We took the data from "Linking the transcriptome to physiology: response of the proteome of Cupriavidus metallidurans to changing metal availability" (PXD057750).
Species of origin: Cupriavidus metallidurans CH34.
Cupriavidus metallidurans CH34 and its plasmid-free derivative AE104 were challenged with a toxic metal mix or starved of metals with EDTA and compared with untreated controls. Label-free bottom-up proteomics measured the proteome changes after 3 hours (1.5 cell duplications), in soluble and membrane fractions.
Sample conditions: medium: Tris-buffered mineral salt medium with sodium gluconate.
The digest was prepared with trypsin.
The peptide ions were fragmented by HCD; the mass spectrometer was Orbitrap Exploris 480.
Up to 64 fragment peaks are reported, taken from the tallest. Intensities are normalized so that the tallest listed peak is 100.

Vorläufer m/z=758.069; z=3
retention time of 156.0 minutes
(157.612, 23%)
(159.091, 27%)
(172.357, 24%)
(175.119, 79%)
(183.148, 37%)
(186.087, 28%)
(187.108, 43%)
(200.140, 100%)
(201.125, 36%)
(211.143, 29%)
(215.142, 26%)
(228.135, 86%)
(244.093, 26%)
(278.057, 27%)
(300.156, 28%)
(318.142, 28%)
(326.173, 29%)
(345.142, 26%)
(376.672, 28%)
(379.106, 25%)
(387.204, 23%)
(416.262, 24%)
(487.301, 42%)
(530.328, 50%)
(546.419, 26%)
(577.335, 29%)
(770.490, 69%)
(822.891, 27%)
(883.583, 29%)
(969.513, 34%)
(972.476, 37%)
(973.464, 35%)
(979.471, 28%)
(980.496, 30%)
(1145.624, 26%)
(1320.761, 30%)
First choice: NADGDFQAGTLGLELGLIALQR 0.90
Mods: none
Formula: C99H162N28O33
Theoretical neutral mass: 2271.1859 Da
Bonds covered: 6 of 21
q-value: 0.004
Source protein: Regulatory protein, IclR family (Rmet_0336, Q1LRK4)
Location: 68-89
Neutral mass: 2271.185 Da
Order taken from the database: N1-A2, D3-E14, G16-I18, L20-Q21
Fragment assignments: 175.12 is y1; 770.49 is y7; 487.30 is y4; 883.58 is y8; 186.09 is b2; 300.16 is GLE internal; 244.09 is ADG internal; 416.26 is y3